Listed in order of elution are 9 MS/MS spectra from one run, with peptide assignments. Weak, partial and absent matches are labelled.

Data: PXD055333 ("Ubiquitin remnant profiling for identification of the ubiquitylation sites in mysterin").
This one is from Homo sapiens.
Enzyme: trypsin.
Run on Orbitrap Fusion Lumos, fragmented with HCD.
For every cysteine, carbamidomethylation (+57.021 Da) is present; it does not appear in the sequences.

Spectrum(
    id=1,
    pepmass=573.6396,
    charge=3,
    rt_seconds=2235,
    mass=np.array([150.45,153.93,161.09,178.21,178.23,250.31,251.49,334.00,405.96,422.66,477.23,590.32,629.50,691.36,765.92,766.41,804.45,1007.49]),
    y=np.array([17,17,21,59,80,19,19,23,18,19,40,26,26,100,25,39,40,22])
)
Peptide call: STGK(gg)ANK(gg)ITITNDK, 0.35
Precursor neutral mass: 1717.897 Da
Peaks accounted for:
477.23 → y4
590.32 → y5
691.36 → y6
804.45 → y7
765.92 → y12++
161.09 → a2

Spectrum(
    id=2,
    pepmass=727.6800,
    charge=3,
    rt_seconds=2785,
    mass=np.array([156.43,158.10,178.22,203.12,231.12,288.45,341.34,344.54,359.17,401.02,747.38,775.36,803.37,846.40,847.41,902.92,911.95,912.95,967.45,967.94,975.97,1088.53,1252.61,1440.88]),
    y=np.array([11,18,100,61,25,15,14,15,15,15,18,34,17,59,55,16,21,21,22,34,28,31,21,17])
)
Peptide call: not identified
Precursor neutral mass: 2180.018 Da

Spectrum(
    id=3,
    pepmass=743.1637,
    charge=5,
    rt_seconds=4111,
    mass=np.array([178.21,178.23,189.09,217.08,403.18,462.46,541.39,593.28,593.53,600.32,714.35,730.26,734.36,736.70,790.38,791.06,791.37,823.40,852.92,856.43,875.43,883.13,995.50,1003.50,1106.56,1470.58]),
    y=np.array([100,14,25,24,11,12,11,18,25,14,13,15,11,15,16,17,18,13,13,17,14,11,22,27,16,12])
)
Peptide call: SEAEEAITSFN(deam)GHK(gg)PPGSSEPITVKFAANPNQNK, 0.55
Precursor neutral mass: 3710.782 Da
Peaks accounted for:
600.32 → y5
714.35 → y6
856.43 → y8
1003.50 → y9
883.13 → y24+++
217.08 → b2
189.09 → a2

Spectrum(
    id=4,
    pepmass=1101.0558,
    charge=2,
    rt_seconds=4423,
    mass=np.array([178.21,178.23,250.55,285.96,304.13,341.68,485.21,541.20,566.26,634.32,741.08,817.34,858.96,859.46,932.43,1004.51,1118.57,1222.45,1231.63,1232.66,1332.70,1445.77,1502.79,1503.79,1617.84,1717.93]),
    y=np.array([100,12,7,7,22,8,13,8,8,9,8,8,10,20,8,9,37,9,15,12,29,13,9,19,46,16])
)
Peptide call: SSFYVN(deam)GLTLGGQK(gg)CSVIR, 0.90
Monoisotopic mass: 2200.0947 Da
Precursor neutral mass: 2200.097 Da
Residues the ladder does not order: S1-Y4, T9-L10, Q13-R19
Peaks accounted for:
1004.51 → y7
1118.57 → y9
1332.70 → y11
1445.77 → y12
1502.79 → y13
1617.84 → y14
858.96 → y15++
485.21 → b4
304.13 → b3-H2O
566.26 → b5-H2O
859.46 → y15++ isotope

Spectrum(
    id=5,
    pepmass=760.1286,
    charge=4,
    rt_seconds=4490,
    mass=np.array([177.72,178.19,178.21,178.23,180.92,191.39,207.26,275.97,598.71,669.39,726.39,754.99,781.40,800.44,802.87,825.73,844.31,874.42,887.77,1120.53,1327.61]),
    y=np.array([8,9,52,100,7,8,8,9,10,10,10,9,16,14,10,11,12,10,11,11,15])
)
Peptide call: K(gg)IAELMPGASGAEVK(gg)GVCTEAGMYALR, 0.35
Precursor neutral mass: 3036.485 Da
Peaks accounted for:
781.40 → y7
1327.61 → y12
669.39 → b5
800.44 → b6
1120.53 → b20-NH3++

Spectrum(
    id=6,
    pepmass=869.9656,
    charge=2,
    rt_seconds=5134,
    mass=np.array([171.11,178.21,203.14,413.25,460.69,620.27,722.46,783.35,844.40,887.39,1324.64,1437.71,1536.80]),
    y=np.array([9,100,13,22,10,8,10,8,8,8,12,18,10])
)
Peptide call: GK(gg)LPIVNEDDELVAI, 0.90
Monoisotopic mass: 1737.9149 Da
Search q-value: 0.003
Precursor neutral mass: 1737.917 Da
Residues the ladder does not order: G1-L3, P4-V6, N7-E11, A14-I15
Peaks accounted for:
203.14 → y2
413.25 → b3
722.46 → b6
1324.64 → b11
1437.71 → b12
1536.80 → b13

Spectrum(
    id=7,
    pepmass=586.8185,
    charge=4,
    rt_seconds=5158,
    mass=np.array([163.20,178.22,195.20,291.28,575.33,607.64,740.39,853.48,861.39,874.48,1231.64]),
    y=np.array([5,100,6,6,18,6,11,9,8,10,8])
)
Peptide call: EK(gg)APSIIFIDELDAIGTK(gg)R, 0.30
Precursor neutral mass: 2343.245 Da
Peaks accounted for:
575.33 → y4
874.48 → y7
1231.64 → y10
740.39 → b6
853.48 → b7

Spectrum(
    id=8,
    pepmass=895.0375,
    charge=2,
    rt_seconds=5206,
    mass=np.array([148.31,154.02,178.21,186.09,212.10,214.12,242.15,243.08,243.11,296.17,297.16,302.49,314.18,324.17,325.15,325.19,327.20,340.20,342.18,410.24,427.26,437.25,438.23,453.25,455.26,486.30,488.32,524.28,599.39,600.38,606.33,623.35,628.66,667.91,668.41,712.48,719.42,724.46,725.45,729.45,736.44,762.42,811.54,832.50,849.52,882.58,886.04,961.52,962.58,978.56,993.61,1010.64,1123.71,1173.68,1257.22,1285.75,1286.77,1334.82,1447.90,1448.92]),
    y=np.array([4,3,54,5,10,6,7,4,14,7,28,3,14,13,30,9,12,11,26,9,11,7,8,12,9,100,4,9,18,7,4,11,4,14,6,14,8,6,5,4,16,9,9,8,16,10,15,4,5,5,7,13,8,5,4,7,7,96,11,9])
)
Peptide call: QGGVLPNIQAVLLPK(gg)K, 0.95
Monoisotopic mass: 1788.0622 Da
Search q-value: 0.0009
Precursor neutral mass: 1788.060 Da
Residues the ladder does not order: Q1-G2, P6-N7, P14-K16
Peaks accounted for:
486.30 → y3
599.39 → y4
712.48 → y5
811.54 → y6
882.58 → y7
1010.64 → y8
1123.71 → y9
1334.82 → y11
667.91 → y11++
1447.90 → y12
724.46 → y12++
186.09 → b2
243.11 → b3
342.18 → b4
455.26 → b5
993.61 → y8-NH3
324.17 → b4-H2O
325.15 → b4-NH3
437.25 → b5-H2O
438.23 → b5-NH3
762.42 → b8-NH3
961.52 → b10-NH3
314.18 → a4
427.26 → a5
886.04 → prec-H2O++
212.10 → int PN
214.12 → int GGV
242.15 → int IQ
325.19 → int LPN
327.20 → int GGVL
340.20 → int PK(gg)
453.25 → int PNIQ
524.28 → int PNIQA
623.35 → int PNIQAV

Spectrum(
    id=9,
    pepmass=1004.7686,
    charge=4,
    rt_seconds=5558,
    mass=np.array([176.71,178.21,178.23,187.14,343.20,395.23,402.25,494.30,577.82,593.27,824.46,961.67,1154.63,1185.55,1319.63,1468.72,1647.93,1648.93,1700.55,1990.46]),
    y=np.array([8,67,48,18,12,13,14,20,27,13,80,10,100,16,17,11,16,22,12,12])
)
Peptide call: TIQFVDWCPTGFK(gg)VGINYQPPTVVPGGDLAK(gg)VQR, 0.30
Precursor neutral mass: 4015.045 Da
Peaks accounted for:
402.25 → y3
1154.63 → y10
577.82 → y10++
824.46 → y15++
343.20 → b3
187.14 → a2
395.23 → int PPTV
494.30 → int PPTVV